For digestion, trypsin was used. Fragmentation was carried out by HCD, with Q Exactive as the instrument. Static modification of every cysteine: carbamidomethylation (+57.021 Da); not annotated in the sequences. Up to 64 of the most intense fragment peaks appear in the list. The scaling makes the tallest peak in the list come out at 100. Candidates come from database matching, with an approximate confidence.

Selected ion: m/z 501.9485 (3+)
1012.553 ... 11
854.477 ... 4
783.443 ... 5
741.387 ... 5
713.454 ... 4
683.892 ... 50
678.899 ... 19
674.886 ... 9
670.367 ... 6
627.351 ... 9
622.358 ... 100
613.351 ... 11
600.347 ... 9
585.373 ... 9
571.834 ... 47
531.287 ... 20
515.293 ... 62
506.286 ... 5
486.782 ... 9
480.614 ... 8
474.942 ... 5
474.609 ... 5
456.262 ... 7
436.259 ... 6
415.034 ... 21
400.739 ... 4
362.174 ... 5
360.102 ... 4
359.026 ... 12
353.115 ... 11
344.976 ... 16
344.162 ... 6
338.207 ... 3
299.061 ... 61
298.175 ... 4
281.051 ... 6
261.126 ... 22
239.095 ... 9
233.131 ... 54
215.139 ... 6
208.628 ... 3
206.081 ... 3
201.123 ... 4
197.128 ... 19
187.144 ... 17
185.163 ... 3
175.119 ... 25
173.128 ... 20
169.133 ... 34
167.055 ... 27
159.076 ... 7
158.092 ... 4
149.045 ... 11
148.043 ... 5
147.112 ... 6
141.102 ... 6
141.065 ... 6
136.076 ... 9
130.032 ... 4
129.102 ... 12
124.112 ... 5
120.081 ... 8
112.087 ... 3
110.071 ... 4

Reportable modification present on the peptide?
Yes, record oxidation on M1.

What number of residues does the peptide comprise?
It has 14 residues.

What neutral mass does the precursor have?
Multiplying (m/z − 1.00728) by 3 gives a neutral mass of 1502.824 Da.

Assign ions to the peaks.
* 112.087 = R-NH3 immonium
* 141.065 = int GT-H2O
* 158.092 = y1-NH3
* 159.076 = int GT
* 175.119 = y1
* 187.144 = int LT-CO
* 197.128 = b2-CH4SO
* 215.139 = int LT
* 233.131 = a2
* 261.126 = b2
* 298.175 = b3-CH4SO
* 344.162 = b3-H2O
* 362.174 = b3
* 400.739 = y7++
* 436.259 = y8++
* 480.614 = precursor-CH4SO+++
* 486.782 = y9++
* 506.286 = y10-H2O++
* 515.293 = y10++
* 531.287 = y5
* 571.834 = y11++
* 613.351 = y12-H2O++
* 622.358 = y12++
* 670.367 = y6-NH3
* 678.899 = y13++
* 783.443 = y7-NH3
* 854.477 = y8-NH3
* 1012.553 = y10-NH3

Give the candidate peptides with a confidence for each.
M[Oxidation]LTIGTALRPSATR
ID confidence: very strong, 99%